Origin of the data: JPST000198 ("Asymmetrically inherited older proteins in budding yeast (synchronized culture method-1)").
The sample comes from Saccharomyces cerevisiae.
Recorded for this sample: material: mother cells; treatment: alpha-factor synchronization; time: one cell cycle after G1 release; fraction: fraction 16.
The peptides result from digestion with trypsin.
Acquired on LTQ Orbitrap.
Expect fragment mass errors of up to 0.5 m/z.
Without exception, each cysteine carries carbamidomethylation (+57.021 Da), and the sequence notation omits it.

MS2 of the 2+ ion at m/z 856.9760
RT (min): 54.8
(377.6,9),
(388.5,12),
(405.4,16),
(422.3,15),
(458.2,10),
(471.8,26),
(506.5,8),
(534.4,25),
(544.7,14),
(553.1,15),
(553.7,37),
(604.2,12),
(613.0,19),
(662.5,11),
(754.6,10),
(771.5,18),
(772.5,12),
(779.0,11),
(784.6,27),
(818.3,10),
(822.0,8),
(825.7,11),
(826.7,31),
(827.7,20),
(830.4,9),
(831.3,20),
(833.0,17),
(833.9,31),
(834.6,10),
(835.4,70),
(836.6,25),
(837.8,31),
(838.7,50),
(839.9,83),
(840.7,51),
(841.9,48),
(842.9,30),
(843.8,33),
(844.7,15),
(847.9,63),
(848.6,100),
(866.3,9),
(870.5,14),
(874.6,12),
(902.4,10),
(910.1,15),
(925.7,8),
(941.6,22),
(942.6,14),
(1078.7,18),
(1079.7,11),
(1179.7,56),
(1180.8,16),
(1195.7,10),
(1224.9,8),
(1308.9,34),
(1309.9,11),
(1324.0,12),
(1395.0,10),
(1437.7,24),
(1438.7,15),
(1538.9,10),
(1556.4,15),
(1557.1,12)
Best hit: R[Label:13C(6)]LEETHAVYLVASGR[Label:13C(6)]
How sure: 0.99
Monoisotopic mass: 1711.9408 Da
Cleavages seen: 7 of 14
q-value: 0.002
Protein match: Aspartate aminotransferase, cytoplasmic (AAT2, P23542)
Position in protein: 373-387
Species: Saccharomyces cerevisiae
Ions assigned: b3 = 405.4 | b7^2+ = 422.3 | b4 = 534.4 | y7 = 771.5 | p-H2O^2+ = 847.9 | y8 = 870.5 | b8-NH3 = 925.7 | y9 = 941.6 | y10 = 1078.7 | y10 iso1 = 1079.7 | y11 = 1179.7 | y11 iso1 = 1180.8 | y12 = 1308.9 | y12 iso1 = 1309.9 | y13 = 1437.7 | y13 iso1 = 1438.7